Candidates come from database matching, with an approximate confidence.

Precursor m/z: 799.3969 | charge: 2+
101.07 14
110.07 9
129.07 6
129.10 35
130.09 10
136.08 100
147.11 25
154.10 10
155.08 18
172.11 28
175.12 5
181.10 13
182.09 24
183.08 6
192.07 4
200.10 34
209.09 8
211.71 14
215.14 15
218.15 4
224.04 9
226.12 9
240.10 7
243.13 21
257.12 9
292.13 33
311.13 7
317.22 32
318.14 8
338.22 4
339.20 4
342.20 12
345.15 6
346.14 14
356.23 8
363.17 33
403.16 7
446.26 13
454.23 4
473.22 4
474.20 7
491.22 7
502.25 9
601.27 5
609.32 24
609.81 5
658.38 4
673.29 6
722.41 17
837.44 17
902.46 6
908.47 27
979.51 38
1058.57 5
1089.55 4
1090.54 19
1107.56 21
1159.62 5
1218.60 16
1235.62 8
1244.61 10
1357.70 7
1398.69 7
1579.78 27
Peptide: QAYQQAADIYEGLK (99%)
Mods: none
Theoretical neutral mass: 1596.7784 Da
Precursor error: +0.5 ppm
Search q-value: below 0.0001
Protein's organism: Bacillus subtilis
Precursor neutral mass: 1596.779 Da
Order taken from the database: Q1-A2, G12-L13
Marked peaks:
101.07 14 a1+
110.07 9 ?
129.07 6 ?
129.10 35 y1-H2O+
130.09 10 y1-NH3+
136.08 100 imm. Y
147.11 25 y1+
154.10 10 ?
155.08 18 ?
172.11 28 a2+
175.12 5 ?
181.10 13 ?
182.09 24 b2-H2O+
183.08 6 b2-NH3+
192.07 4 ?
200.10 34 b2+
209.09 8 ?
211.71 14 ?
215.14 15 ?
218.15 4 ?
224.04 9 ?
226.12 9 ?
240.10 7 ?
243.13 21 ?
257.12 9 internal QQ
292.13 33 internal YQ
311.13 7 ?
317.22 32 y3+
318.14 8 ?
338.22 4 ?
339.20 4 ?
342.20 12 ?
345.15 6 b3-H2O+
346.14 14 b3-NH3+
356.23 8 ?
363.17 33 b3+
403.16 7 ?
446.26 13 y4+
454.23 4 ?
473.22 4 b4-H2O+
474.20 7 b4-NH3+
491.22 7 b4+
502.25 9 ?
601.27 5 b5-H2O+
609.32 24 y5+
609.81 5 y11-NH3++
658.38 4 ?
673.29 6 b6-NH3+
722.41 17 y6+
837.44 17 y7+
902.46 6 ?
908.47 27 y8+
979.51 38 y9+
1058.57 5 ?
1089.55 4 y10-H2O+
1090.54 19 y10-NH3+
1107.56 21 y10+
1159.62 5 ?
1218.60 16 y11-NH3+
1235.62 8 y11+
1244.61 10 ?
1357.70 7 ?
1398.69 7 y12+
1579.78 27 ?

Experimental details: The sample material stems from Bacillus subtilis subsp. subtilis str. 168. Sample details: strain: 168. Digestion enzyme: trypsin. Spectra were acquired on Q Exactive.